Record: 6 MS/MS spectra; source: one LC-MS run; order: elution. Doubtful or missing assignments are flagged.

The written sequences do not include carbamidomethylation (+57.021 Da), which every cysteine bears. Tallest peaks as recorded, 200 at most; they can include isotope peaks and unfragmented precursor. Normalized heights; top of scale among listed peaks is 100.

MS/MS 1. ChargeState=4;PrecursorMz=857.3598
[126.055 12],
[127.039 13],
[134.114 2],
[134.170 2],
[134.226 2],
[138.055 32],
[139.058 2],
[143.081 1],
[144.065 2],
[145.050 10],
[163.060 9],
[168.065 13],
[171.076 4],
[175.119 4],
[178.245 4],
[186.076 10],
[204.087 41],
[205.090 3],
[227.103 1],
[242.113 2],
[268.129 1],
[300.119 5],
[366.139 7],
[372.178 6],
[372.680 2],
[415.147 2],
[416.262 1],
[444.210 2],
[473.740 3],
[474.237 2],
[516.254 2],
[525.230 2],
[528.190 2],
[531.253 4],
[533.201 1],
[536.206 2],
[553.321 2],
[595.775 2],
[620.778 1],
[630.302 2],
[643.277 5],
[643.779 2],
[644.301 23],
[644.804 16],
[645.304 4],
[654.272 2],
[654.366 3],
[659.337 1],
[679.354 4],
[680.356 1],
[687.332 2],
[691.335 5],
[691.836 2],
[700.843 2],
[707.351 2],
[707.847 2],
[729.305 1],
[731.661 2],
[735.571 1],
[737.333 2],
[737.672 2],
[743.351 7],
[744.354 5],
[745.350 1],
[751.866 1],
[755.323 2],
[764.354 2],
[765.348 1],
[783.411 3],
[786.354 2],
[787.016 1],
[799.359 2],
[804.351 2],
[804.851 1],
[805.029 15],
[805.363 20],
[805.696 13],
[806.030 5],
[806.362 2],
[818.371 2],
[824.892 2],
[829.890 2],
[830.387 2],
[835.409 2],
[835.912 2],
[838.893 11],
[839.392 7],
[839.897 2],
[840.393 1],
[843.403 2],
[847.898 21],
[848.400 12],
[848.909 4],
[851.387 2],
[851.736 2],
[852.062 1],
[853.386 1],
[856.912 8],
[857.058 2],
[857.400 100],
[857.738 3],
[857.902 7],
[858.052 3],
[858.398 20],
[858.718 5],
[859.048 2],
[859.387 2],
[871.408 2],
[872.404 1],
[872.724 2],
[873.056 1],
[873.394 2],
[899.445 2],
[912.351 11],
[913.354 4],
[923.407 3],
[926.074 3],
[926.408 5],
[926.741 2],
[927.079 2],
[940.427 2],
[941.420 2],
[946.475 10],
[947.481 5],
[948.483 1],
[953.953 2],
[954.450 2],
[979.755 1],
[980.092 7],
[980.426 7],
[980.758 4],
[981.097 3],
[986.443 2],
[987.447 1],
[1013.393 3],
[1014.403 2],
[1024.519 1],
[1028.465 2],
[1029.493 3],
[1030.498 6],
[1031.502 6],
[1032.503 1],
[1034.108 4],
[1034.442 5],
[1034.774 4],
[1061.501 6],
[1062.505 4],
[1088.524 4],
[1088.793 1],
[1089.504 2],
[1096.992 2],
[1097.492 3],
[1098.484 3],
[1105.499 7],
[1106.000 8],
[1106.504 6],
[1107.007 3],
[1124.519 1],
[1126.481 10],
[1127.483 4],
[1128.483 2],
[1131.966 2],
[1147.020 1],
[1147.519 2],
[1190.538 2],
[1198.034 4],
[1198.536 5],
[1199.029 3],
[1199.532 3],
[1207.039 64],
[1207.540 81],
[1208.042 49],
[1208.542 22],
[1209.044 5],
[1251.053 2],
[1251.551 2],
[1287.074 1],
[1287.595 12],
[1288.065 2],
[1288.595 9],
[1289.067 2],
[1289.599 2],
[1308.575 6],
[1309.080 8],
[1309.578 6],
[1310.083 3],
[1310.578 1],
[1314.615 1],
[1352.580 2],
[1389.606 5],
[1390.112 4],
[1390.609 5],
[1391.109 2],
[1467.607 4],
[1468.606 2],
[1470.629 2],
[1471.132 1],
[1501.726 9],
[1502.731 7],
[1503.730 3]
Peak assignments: 175.119 -> y1, 416.262 -> y3, 553.321 -> y4, 654.366 -> y5, 783.411 -> y6, 946.475 -> y7, 473.740 -> y7(2+), 1061.501 -> y8, 531.253 -> y8(2+), 1190.538 -> y9, 595.775 -> y9(2+), 1287.595 -> y10, 644.301 -> y10(2+), 700.843 -> y11(2+), 1501.726 -> y12, 923.407 -> b7, 138.055 -> HexNAc fragment, 144.065 -> HexNAc fragment, 168.065 -> HexNAc-2H2O, 186.076 -> HexNAc-H2O, 204.087 -> HexNAc, 366.139 -> HexHexNAc, 528.190 -> Hex2HexNAc, 737.333 -> Y0(3+), 805.029 -> Y1(3+), 872.724 -> Y2(3+), 1105.499 -> Y0(2+), 1207.039 -> Y1(2+), 1308.575 -> Y2(2+), 1389.606 -> Y3(2+), 1470.629 -> Y4(2+), 227.103 -> int. PE, 444.210 -> int. NDTI, 139.058 -> HexNAc fragment 13C, 205.090 -> HexNAc 13C, 644.804 -> y10(2+) 13C, 645.304 -> y10(2+) 13C2, 737.672 -> Y0(3+) 13C, 805.363 -> Y1(3+) 13C, 805.696 -> Y1(3+) 13C2, 806.030 -> Y1(3+) 13C3, 873.056 -> Y2(3+) 13C, 873.394 -> Y2(3+) 13C2, 947.481 -> y7 13C, 948.483 -> y7 13C2, 1062.505 -> y8 13C, 1106.000 -> Y0(2+) 13C, 1106.504 -> Y0(2+) 13C2, 1107.007 -> Y0(2+) 13C3, 1207.540 -> Y1(2+) 13C, 1208.042 -> Y1(2+) 13C2, 1208.542 -> Y1(2+) 13C3, 1288.595 -> y10 13C, 1289.599 -> y10 13C2, 1309.080 -> Y2(2+) 13C, 1309.578 -> Y2(2+) 13C2, 1310.083 -> Y2(2+) 13C3, 1390.112 -> Y3(2+) 13C, 1390.609 -> Y3(2+) 13C2, 1391.109 -> Y3(2+) 13C3, 1471.132 -> Y4(2+) 13C, 1502.731 -> y12 13C, 1503.730 -> y12 13C2
Assignment: YRCN[Glycan:HexNAc2Hex5]DTIPEDYETHQLR
Conf.: strong, 90%
Share of listed intensity explained: 51%; Stretches of unproven order: Y1-D5, Q15-L16

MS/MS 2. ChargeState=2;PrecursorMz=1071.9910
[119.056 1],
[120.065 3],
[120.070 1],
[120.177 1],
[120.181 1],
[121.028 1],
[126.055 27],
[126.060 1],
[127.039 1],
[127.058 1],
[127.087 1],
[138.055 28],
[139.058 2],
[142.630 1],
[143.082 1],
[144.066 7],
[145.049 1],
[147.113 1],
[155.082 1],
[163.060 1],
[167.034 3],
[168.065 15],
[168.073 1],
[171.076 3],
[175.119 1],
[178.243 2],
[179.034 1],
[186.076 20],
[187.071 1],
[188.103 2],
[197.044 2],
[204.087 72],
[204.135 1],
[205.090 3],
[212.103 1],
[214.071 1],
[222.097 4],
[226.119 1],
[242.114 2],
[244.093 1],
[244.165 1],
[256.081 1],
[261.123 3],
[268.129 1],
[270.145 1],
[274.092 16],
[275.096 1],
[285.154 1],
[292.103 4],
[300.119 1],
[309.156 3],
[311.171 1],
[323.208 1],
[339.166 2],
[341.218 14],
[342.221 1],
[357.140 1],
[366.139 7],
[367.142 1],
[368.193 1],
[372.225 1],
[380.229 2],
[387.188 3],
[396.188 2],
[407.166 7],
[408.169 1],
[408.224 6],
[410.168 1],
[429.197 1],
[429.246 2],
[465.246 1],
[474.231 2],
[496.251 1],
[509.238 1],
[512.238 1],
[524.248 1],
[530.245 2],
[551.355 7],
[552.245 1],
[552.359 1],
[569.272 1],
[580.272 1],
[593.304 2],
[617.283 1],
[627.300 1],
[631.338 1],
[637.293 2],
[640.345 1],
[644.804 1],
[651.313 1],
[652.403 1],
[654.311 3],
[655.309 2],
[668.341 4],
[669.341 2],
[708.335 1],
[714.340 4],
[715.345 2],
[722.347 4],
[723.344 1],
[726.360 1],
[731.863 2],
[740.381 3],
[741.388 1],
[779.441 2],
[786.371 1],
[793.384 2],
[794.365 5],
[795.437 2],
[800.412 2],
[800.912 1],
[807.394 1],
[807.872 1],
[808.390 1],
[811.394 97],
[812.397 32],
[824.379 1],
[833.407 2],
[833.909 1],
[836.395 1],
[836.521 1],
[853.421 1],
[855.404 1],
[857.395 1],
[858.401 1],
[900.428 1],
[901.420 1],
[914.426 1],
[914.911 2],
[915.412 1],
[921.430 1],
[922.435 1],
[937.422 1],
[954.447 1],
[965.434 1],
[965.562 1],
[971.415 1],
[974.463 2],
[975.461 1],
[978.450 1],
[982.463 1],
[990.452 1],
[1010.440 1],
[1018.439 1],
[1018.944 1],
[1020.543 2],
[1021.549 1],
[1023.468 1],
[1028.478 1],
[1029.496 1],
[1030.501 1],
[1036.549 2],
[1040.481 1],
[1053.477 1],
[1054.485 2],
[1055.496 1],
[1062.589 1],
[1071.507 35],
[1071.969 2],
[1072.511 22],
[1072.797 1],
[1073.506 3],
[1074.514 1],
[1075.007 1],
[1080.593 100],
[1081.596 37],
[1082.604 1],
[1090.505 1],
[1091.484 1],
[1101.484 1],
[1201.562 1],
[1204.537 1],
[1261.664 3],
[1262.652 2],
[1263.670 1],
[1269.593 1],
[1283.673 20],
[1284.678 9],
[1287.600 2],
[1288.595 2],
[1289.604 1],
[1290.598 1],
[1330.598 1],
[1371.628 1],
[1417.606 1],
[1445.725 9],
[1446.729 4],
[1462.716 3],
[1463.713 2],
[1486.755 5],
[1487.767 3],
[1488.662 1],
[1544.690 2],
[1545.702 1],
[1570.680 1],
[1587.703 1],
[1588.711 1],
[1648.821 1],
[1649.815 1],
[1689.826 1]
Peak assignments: 341.218 -> y3, 551.355 -> y5, 652.403 -> y6, 965.562 -> y9, 530.245 -> b5, 627.300 -> b6, 740.381 -> b7, 323.208 -> y3-H2O, 138.055 -> HexNAc fragment, 144.066 -> HexNAc fragment, 168.065 -> HexNAc-2H2O, 186.076 -> HexNAc-H2O, 204.087 -> HexNAc, 274.092 -> NeuAc-H2O, 292.103 -> NeuAc, 366.139 -> HexHexNAc, 1080.593 -> Y0, 1283.673 -> Y1, 139.058 -> HexNAc fragment 13C, 205.090 -> HexNAc 13C, 275.096 -> NeuAc-H2O 13C, 342.221 -> y3 13C, 367.142 -> HexHexNAc 13C, 552.359 -> y5 13C, 741.388 -> b7 13C, 1081.596 -> Y0 13C, 1082.604 -> Y0 13C2, 1284.678 -> Y1 13C
Assignment: DEAIT[Glycan:O-HexNAc3Hex1NeuAc1]PLPPK
Conf.: strong, 90%
Share of listed intensity explained: 44%; Stretches of unproven order: E2-I4, P8-K10

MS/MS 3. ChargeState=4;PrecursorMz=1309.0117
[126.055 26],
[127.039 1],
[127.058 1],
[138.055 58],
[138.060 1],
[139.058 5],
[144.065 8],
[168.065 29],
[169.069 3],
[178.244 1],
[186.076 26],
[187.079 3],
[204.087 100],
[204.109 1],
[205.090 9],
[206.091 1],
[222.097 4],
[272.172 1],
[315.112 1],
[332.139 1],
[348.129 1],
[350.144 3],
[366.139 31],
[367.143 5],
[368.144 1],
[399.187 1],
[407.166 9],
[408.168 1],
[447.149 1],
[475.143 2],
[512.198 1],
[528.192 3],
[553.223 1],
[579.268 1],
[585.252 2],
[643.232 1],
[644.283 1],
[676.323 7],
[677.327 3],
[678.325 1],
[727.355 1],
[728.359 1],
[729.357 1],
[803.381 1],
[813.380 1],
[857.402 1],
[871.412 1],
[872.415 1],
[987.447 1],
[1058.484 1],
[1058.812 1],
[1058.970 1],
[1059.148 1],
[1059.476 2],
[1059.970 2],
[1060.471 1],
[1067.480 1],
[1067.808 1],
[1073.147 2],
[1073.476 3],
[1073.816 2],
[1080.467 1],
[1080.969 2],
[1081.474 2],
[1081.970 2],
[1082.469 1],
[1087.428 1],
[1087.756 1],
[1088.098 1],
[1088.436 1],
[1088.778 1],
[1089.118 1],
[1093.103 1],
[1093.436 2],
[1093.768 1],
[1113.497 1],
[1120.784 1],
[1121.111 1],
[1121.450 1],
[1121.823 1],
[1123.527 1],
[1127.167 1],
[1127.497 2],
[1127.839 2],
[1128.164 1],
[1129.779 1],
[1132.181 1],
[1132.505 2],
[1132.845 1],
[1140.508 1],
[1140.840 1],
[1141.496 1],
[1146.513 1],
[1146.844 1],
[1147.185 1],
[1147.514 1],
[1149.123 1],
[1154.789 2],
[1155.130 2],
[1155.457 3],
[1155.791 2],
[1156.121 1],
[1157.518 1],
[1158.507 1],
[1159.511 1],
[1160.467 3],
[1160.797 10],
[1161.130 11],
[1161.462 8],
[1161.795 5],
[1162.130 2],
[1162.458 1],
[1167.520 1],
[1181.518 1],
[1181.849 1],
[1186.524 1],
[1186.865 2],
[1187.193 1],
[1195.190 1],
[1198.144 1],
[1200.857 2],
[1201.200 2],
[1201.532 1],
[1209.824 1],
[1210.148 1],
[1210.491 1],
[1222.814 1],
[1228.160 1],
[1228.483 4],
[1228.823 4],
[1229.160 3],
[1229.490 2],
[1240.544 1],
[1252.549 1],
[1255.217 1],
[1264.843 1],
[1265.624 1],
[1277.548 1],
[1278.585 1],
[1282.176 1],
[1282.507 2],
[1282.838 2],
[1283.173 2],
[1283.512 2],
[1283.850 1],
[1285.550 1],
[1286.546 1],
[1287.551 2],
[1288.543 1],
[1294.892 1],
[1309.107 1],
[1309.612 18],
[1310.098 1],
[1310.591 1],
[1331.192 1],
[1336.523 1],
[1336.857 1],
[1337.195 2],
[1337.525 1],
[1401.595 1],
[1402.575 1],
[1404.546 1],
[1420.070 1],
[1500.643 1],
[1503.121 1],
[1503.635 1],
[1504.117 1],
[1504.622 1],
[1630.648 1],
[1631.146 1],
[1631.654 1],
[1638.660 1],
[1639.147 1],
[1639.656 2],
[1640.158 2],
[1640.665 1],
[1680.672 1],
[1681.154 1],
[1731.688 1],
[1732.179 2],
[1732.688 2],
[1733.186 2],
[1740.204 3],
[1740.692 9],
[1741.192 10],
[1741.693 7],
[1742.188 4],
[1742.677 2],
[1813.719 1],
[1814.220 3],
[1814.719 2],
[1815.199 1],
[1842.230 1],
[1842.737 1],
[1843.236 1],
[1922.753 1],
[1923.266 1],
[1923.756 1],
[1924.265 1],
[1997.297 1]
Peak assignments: -
Assignment: not identified

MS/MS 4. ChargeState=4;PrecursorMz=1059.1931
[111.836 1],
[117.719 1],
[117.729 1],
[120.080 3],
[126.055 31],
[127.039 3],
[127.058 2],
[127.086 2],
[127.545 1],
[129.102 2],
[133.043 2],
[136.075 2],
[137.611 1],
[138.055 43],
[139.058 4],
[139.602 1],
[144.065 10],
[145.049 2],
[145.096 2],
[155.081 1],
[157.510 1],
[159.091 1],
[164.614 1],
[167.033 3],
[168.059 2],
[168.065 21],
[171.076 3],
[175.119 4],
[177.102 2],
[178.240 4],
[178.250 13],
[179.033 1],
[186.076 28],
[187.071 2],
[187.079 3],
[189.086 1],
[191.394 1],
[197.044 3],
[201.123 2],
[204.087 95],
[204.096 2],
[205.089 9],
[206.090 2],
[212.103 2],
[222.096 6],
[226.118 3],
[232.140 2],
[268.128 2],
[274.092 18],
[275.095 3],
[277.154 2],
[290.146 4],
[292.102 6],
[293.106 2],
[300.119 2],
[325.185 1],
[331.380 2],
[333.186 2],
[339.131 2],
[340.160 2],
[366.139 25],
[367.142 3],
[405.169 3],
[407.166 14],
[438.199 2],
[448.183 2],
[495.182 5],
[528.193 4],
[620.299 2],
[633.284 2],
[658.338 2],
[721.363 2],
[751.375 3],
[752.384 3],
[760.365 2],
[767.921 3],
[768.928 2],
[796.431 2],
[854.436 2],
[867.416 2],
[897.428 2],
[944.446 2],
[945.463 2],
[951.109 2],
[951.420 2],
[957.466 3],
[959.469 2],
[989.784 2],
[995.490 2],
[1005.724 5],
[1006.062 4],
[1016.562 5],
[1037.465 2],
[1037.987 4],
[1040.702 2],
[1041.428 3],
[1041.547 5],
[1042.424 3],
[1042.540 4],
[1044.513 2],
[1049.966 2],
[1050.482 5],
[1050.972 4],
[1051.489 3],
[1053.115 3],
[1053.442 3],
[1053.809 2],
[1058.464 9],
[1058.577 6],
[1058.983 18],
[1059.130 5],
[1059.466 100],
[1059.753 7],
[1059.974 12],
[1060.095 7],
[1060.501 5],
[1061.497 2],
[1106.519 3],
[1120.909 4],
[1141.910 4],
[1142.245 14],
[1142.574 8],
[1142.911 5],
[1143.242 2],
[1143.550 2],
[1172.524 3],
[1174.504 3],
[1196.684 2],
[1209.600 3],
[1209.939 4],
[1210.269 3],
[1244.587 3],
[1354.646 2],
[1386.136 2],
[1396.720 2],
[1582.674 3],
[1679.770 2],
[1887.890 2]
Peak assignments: 175.119 -> y1, 232.140 -> y2, 333.186 -> y3, 226.118 -> b2, 854.436 -> b8-H2O, 138.055 -> HexNAc fragment, 144.065 -> HexNAc fragment, 168.065 -> HexNAc-2H2O, 186.076 -> HexNAc-H2O, 204.087 -> HexNAc, 274.092 -> NeuAc-H2O, 292.102 -> NeuAc, 366.139 -> HexHexNAc, 528.193 -> Hex2HexNAc, 760.365 -> Y3(3+), 957.466 -> Y1(2+), 171.076 -> int. TS-H2O, 189.086 -> int. TS, 201.123 -> int. TV, 120.080 -> imm. F, 139.058 -> HexNAc fragment 13C, 187.079 -> HexNAc-H2O 13C, 205.089 -> HexNAc 13C, 206.090 -> HexNAc 13C2, 275.095 -> NeuAc-H2O 13C, 293.106 -> NeuAc 13C, 367.142 -> HexHexNAc 13C
Assignment: QPMTLTVTSFN[Glycan:HexNAc7Hex5NeuAc1]ASTGR
Conf.: strong, 90%
Share of listed intensity explained: 38%; Stretches of unproven order: Q1-P2, M3-S13

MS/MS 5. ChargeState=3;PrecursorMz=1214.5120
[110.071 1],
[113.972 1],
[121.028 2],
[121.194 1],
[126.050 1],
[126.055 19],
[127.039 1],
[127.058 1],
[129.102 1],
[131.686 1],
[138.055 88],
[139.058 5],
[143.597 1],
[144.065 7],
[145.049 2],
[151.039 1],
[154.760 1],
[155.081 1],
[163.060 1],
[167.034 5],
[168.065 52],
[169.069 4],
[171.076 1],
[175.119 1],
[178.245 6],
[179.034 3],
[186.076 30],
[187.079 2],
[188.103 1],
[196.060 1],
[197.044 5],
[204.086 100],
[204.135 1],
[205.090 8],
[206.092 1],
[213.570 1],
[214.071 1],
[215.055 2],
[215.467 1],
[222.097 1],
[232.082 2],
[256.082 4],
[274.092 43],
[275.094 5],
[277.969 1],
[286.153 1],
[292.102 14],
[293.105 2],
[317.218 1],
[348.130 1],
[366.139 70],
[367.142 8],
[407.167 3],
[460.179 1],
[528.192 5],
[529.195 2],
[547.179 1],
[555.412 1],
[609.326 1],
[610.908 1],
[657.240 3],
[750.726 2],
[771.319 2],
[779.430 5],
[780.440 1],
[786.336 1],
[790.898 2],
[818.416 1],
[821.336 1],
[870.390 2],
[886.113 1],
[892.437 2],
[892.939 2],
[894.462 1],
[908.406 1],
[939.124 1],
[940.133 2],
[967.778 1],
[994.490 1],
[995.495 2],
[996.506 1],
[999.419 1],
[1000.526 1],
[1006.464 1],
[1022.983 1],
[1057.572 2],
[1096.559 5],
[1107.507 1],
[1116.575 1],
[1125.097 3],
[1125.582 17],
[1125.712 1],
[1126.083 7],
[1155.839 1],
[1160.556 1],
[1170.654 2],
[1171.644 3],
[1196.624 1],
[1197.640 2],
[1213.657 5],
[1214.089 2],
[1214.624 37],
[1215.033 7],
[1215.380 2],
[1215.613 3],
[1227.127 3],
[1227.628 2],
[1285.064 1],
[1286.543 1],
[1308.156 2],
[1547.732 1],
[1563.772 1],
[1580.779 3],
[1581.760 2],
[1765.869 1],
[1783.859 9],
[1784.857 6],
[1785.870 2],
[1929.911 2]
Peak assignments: 204.135 -> y2, 779.430 -> y7, 894.462 -> y8, 995.495 -> y9, 1096.559 -> y10, 129.102 -> y1-H2O, 138.055 -> HexNAc fragment, 144.065 -> HexNAc fragment, 168.065 -> HexNAc-2H2O, 186.076 -> HexNAc-H2O, 204.086 -> HexNAc, 274.092 -> NeuAc-H2O, 292.102 -> NeuAc, 366.139 -> HexHexNAc, 528.192 -> Hex2HexNAc, 657.240 -> HexHexNAcNeuAc, 790.898 -> Y0(2+), 892.437 -> Y1(2+), 1580.779 -> Y0, 1783.859 -> Y1, 1929.911 -> Y1+Fuc, 139.058 -> HexNAc fragment 13C, 169.069 -> HexNAc-2H2O 13C, 187.079 -> HexNAc-H2O 13C, 205.090 -> HexNAc 13C, 206.092 -> HexNAc 13C2, 275.094 -> NeuAc-H2O 13C, 293.105 -> NeuAc 13C, 367.142 -> HexHexNAc 13C, 529.195 -> Hex2HexNAc 13C, 780.440 -> y7 13C, 892.939 -> Y1(2+) 13C, 996.506 -> y9 13C, 1784.857 -> Y1 13C, 1785.870 -> Y1 13C2
Assignment: EAGN[Glycan:HexNAc4Hex5Fuc1NeuAc1]ITTDGYEILGK selected as M+1
Conf.: strong, 90%
Share of listed intensity explained: 69%; Stretches of unproven order: E1-I5, G9-L13, G14-K15

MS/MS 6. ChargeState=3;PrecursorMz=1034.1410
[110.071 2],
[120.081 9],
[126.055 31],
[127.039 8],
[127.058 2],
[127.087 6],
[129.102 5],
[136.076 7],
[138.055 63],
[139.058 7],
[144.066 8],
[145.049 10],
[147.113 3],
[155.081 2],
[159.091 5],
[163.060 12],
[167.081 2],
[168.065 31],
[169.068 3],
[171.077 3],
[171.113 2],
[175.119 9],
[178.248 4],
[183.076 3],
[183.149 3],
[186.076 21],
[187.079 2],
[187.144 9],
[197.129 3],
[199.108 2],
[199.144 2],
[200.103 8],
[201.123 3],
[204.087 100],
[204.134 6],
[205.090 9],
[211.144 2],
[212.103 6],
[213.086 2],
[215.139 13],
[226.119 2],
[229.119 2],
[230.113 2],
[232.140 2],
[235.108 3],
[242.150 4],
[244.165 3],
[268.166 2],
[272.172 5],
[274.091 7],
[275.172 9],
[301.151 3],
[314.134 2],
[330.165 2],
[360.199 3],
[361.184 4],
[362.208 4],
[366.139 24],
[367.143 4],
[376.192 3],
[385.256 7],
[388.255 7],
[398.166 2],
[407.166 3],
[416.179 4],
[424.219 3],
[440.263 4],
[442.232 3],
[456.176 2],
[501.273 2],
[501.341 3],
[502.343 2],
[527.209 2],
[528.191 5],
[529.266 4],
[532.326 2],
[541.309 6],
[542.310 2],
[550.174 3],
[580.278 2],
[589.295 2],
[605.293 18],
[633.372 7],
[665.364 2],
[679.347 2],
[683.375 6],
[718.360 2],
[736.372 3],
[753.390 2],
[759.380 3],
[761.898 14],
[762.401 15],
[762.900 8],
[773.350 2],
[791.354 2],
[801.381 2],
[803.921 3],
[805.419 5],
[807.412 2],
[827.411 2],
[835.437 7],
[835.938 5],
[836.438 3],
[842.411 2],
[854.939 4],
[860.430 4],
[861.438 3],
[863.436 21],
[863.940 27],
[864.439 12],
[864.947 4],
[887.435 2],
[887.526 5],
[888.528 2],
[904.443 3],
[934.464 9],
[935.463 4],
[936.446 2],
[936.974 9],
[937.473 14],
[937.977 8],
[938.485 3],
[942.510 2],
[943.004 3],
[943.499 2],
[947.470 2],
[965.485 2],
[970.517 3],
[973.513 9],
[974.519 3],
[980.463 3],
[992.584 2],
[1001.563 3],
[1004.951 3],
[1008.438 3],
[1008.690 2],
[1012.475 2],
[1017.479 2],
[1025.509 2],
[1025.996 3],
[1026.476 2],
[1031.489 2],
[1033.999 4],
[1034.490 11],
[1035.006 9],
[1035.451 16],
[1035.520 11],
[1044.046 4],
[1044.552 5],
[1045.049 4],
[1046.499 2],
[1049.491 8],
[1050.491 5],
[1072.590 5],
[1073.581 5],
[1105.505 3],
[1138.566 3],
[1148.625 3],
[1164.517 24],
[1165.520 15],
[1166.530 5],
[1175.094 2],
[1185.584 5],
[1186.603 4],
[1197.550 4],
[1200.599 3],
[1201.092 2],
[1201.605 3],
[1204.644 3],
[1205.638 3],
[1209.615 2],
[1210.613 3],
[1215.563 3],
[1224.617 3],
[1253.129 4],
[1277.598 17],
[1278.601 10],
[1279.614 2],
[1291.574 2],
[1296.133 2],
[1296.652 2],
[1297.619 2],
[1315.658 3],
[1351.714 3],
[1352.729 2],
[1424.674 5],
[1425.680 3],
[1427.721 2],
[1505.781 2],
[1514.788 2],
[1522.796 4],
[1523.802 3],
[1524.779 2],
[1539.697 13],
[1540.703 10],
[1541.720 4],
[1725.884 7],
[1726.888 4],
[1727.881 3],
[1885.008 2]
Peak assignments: -
Assignment: unassigned

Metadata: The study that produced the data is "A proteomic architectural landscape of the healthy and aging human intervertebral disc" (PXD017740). The sample was taken from Homo sapiens. Sample conditions: material: intervertebral disc; extract: 4M guanidine hydrochloride extract, tryptic peptides; fraction: high pH reversed-phase fraction 2. Protease: trypsin. How were the spectra acquired? On Orbitrap Fusion Lumos, using HCD.